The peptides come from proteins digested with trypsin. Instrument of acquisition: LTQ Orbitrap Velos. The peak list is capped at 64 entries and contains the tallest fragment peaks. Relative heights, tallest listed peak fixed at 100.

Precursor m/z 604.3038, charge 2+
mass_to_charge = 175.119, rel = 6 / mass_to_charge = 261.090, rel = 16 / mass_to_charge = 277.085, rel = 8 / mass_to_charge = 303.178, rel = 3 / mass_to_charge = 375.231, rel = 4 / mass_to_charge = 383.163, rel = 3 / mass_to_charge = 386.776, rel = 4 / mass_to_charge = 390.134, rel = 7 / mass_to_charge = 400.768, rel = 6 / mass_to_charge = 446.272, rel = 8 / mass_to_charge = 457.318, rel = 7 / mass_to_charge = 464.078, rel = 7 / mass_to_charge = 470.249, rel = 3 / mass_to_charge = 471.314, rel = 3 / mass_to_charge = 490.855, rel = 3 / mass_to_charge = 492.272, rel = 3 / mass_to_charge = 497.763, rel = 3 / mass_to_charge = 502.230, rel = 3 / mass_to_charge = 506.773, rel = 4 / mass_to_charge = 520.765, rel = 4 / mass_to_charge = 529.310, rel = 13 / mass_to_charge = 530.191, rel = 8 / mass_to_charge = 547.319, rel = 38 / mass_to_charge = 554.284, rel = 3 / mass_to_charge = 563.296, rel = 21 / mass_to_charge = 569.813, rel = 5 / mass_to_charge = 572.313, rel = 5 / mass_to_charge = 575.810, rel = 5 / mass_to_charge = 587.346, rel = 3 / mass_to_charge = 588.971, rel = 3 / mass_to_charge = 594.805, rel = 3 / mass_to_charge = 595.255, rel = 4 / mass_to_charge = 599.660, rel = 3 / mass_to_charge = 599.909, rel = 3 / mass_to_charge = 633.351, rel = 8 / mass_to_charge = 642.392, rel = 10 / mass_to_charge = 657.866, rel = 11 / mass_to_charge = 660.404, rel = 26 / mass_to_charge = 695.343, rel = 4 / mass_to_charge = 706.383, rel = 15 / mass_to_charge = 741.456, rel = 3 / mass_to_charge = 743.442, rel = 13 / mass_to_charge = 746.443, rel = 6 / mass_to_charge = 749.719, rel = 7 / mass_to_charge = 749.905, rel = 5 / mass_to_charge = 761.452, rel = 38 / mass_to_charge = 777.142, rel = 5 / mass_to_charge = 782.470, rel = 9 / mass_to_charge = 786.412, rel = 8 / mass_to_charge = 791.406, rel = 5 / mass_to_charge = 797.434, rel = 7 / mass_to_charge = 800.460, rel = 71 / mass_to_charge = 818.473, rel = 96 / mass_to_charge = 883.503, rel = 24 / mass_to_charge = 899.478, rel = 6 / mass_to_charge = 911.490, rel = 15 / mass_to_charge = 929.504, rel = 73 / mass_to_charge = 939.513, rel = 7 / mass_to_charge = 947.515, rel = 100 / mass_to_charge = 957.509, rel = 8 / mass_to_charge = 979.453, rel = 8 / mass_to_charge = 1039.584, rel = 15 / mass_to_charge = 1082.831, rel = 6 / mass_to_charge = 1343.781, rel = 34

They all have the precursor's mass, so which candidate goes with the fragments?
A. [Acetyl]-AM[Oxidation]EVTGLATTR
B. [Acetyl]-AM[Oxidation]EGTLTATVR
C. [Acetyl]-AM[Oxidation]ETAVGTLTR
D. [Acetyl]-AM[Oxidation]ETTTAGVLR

Choice B ([Acetyl]-AM[Oxidation]EGTLTATVR). Series b and y, matched ions: 5 for A, 10 for B, 6 for C and 5 for D.

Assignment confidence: very strong, 99%
What each peak is: y1 175.12, y3 375.23, y4 446.27, y5 547.32, y6 660.40, y7 761.45, y8 818.47, y9 947.52, b2 261.09, b3 390.13, y5-H2O 529.31, y6-H2O 642.39, y7-H2O 743.44, y8-H2O 800.46, y9-H2O 929.50, b5-H2O 530.19, int. M[Oxidation]E 277.09